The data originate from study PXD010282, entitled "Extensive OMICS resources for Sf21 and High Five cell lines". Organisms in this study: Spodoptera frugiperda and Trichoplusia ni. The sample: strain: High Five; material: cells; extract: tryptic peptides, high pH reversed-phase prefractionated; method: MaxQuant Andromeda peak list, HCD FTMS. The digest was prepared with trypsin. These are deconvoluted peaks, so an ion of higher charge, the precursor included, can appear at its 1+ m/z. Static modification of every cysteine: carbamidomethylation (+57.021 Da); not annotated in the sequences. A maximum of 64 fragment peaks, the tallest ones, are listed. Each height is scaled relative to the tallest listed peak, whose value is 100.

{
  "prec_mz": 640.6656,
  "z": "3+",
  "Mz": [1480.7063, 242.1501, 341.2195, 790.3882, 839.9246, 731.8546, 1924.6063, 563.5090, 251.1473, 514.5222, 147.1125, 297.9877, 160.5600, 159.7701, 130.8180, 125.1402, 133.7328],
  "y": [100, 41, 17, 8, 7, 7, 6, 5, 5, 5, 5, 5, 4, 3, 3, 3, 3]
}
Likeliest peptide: LQVVPSGASSDGERDKFK
Probability: 0.60
Also possible: other - 0.40
Neutral mass: 1918.975 Da
Marked peaks: 147.1125 -> y1 | 1480.7063 -> y14 | 790.3882 -> y15^2 | 839.9246 -> y16^2 | 242.1501 -> b2 | 341.2195 -> b3 | 731.8546 -> y14-H2O^2